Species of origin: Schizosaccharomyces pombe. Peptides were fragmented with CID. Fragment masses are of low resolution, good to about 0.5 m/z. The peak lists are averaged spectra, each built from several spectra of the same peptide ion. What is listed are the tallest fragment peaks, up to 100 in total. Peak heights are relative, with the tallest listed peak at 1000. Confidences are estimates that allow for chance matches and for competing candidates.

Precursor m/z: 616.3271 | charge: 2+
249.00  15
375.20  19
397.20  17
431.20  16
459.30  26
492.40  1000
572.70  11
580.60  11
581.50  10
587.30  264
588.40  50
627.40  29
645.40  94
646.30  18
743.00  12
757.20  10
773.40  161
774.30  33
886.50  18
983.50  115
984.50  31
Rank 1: FTPLWPDLSR (confident)
Modified residues: none; Monoisotopic mass: 1230.6397 Da; Share of listed intensity explained: 94%; Bonds covered: 4 of 9; Organism: Schizosaccharomyces pombe; Residues the ladder does not order: F1-T2, P3-L4, P6-D7, L8-R10
Labelled peaks: y3 = 375.20, b4 = 459.30, y8(2+) = 492.40, y5 = 587.30, y5 13C = 588.40, b5-18 = 627.40, b5 = 645.40, b5 13C = 646.30, y6 = 773.40, y6 13C = 774.30, y8 = 983.50, y8 13C = 984.50